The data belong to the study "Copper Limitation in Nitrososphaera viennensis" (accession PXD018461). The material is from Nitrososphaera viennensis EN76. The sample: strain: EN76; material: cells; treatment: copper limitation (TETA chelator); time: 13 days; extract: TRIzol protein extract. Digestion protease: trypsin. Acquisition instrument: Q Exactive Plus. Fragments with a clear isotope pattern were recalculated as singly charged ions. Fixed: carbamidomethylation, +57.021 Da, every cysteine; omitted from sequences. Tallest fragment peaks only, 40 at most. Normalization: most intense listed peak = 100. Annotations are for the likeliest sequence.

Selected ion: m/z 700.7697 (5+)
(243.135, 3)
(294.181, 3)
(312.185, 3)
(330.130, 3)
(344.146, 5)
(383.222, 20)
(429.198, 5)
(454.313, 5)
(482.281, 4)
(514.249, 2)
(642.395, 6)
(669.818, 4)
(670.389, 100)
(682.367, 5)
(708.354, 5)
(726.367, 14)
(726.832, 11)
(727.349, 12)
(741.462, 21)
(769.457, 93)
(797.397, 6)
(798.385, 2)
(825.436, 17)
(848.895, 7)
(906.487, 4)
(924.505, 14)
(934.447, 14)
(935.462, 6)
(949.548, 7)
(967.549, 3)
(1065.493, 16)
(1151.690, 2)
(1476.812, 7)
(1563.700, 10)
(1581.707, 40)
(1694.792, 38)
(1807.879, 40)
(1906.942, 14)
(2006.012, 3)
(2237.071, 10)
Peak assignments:
| m/z | ion |
|---|---|
| 383.22 | y3 |
| 482.28 | y4 |
| 682.37 | y6 |
| 797.40 | y7 |
| 934.45 | y8 |
| 1065.49 | y9 |
| 669.82 | y12++ |
| 726.83 | y13++ |
| 1581.71 | y14 |
| 1694.79 | y15 |
| 1807.88 | y16 |
| 1906.94 | y17 |
| 2006.01 | y18 |
| 454.31 | b4 |
| 670.39 | b6 |
| 769.46 | b7 |
| 967.55 | b9 |
| 1151.69 | b11 |
| 1563.70 | y14-H2O |
| 949.55 | b9-H2O |
| 1476.81 | b14-H2O |
| 642.40 | a6 |
| 741.46 | a7 |
| 243.14 | int(LE) |
| 330.13 | int(DDV) |
| 344.15 | int(IDD) |
| 429.20 | int(DDVV) |
Sequences that fit:
#1 RLAISEVPTLAIDDVVILENSSVMHDEAVAHR (confident)
Modified residues: none | Formula: C151H251N43O50S | Calculated mass: 3498.8141 Da | Share of listed intensity explained: 83% | Protein: DNA-directed RNA polymerase subunit Rpo3 (rpoD, A0A060HFP5) | Position in protein: 33-64 | Protein's organism: Nitrososphaera viennensis | Measured neutral mass: 3498.812 Da | Stretches of unproven order: R1-I4, S5-E6, P8-T9, L10-A11, I12-D14, S21-V23, E27-A28, A30-R32